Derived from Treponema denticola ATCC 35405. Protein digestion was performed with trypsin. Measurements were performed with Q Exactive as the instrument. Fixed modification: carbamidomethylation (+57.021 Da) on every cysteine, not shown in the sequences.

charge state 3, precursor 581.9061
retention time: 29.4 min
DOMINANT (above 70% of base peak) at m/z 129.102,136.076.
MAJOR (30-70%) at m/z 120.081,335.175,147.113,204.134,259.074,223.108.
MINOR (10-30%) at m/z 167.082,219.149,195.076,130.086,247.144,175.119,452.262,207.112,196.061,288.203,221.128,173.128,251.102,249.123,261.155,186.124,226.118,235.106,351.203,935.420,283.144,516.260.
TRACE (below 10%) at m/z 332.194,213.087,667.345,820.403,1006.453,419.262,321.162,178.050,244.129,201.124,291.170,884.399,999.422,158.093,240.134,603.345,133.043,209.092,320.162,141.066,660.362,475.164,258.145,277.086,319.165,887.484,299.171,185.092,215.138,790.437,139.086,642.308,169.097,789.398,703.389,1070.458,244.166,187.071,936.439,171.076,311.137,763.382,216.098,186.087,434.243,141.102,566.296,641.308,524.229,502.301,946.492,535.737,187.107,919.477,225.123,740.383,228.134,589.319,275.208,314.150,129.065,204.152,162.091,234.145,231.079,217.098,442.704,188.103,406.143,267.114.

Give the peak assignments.
immonium F: 120.081
y1-H2O+: 129.102
y1-NH3+: 130.086
immonium C(cam): 133.043
immonium Y: 136.076
y1+: 147.113
b2-CH4SO+: 213.087
b2-H2O+: 259.074
y2+: 275.208
b2+: 277.086
b3-H2O+: 406.143
y4+: 419.262
y8++: 442.704
y5-CH4SO+: 502.301
y10++: 535.737
y5+: 566.296
y6-CH4SO+: 603.345
y6+: 667.345
y7-CH4SO+: 763.382
y8-CH4SO+: 820.403
y8+: 884.399
y9-CH4SO+: 935.420
y9+: 999.422
y10+: 1070.458

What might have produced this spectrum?
EM[+15.9949]FSYADGCTM[+15.9949]SGKK - firm, 99%

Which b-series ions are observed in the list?
b2.

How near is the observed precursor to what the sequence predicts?
The calculated m/z is 581.9056, so the error is +0.8 ppm.